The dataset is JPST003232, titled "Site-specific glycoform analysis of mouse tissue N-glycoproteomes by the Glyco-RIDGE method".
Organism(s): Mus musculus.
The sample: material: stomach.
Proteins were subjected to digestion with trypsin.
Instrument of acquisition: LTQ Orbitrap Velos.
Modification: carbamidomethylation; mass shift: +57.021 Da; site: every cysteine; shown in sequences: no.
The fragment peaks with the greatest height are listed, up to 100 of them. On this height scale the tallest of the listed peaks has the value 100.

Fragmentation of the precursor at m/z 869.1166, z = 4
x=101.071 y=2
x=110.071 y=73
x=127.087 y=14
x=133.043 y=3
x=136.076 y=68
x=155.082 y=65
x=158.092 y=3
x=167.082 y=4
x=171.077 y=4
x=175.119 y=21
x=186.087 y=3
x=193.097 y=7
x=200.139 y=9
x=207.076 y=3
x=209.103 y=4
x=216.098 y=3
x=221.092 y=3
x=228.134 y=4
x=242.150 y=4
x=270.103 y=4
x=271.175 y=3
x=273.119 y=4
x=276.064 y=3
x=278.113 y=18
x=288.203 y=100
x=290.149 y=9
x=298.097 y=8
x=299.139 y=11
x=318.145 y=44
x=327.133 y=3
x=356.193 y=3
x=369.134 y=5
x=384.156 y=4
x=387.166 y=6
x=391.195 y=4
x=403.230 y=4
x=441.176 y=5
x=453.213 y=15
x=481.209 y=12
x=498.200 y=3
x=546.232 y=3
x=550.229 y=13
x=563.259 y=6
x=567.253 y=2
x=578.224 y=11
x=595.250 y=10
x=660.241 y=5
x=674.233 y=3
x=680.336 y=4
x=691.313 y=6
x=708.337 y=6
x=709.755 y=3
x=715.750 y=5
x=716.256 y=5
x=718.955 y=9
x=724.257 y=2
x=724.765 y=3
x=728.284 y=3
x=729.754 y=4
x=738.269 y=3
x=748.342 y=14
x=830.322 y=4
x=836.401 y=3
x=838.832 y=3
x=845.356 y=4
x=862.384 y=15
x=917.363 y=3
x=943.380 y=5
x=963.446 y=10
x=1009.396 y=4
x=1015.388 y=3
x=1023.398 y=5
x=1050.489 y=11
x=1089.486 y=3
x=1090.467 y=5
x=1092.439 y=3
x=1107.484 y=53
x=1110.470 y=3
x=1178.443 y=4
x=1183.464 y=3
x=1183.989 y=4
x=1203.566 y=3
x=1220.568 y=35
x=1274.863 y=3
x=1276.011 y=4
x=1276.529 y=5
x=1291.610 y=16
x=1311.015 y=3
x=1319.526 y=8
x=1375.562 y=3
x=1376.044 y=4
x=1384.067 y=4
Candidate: PGYYNLQSGQGCERCDCHALGSTNGQCDIR
Chance of being right: 99%
Modified residues: only the fixed ones | Molecular formula: C138H213N47O51S4 | Theoretical neutral mass: 3472.4401 Da | Protein: Laminin subunit gamma-1 (Lamc1, P02468) | Observed mass: 3472.437 Da | Order not fixed by the main ion series: P1-G2, G9-Q10, G11-D16, G21-T23
What each peak is: 101.071 [immonium Q], 110.071 [immonium H], 127.087 [a2], 133.043 [immonium C(cam)], 136.076 [immonium Y], 155.082 [b2], 158.092 [y1-NH3], 175.119 [y1], 186.087 [int(GQ)], 193.097 [int(GY-CO)], 200.139 [int(NL-CO)], 209.103 [int(HA)], 216.098 [int(QS)], 221.092 [int(GY)], 228.134 [int(NL)], 242.150 [int(LQ)], 270.103 [int(CH-CO)], 271.175 [y2-NH3], 273.119 [int(QSG)], 276.064 [int(CD)], 278.113 [int(YN)], 288.203 [y2], 290.149 [a3], 298.097 [int(CH)], 299.139 [int(YY-CO)], 318.145 [b3], 327.133 [int(YY)], 356.193 [int(NLQ)], 369.134 [int(CHA)], 384.156 [int(GYY)], 391.195 [int(YNL)], 403.230 [y3], 441.176 [int(YYN)], 453.213 [a4], 481.209 [b4], 498.200 [int(GYYN)], 546.232 [y4-NH3], 563.259 [y4], 567.253 [a5], 578.224 [b5-NH3], 595.250 [b5], 680.336 [a6], 691.313 [y5], 708.337 [b6], 728.284 [b18+++], 748.342 [y6], 836.401 [b7], 845.356 [y7-NH3], 862.384 [y7], 943.380 [b16++], 1023.398 [b17++], 1089.486 [y10-H2O], 1090.467 [y10-NH3], 1107.484 [y10], 1183.464 [y20++], 1183.989 [b20++], 1220.568 [y11], 1276.011 [y22++], 1291.610 [y12], 1311.015 [y23-NH3++], 1319.526 [y23++]